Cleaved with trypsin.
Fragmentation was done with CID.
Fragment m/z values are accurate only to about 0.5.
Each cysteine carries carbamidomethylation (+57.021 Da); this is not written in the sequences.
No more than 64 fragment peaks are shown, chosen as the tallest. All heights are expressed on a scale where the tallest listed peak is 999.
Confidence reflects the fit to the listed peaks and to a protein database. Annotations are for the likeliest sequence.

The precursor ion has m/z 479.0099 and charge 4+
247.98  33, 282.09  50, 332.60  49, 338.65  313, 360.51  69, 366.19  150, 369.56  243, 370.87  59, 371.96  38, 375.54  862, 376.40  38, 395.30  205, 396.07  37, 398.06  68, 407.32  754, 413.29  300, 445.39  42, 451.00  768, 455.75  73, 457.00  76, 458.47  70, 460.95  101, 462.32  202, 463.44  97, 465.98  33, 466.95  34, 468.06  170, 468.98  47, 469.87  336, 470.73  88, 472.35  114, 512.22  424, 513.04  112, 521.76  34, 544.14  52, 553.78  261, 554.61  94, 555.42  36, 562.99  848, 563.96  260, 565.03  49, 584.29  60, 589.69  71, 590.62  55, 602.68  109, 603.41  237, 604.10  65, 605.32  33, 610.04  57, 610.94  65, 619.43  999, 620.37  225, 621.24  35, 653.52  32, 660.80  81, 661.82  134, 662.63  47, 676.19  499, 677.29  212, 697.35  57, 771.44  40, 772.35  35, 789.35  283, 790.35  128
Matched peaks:
| m/z | ion |
|---|---|
| 247.98 | y2 |
| 338.65 | y6(2+) |
| 375.54 | b11(3+) |
| 395.30 | y7(2+) |
| 413.29 | b12(3+) |
| 451.00 | b13(3+) |
| 469.87 | b5 |
| 470.73 | b5 13C |
| 512.22 | b10(2+) |
| 553.78 | b11-18(2+) |
| 562.99 | y5 |
| 563.96 | y5 13C |
| 619.43 | b12(2+) |
| 676.19 | y6 |
| 677.29 | y6 13C |
| 789.35 | y7 |
| 790.35 | y7 13C |
Possible sequences:
1. KNGGLGHMN[Deamidated]ITLLSDITK (favoured, 65%)
2. KN[Deamidated]GGLGHMNITLLSDITK (outside chance, 30%)
Positional isomers that this scan does not fully resolve.
Observed mass: 1912.010 Da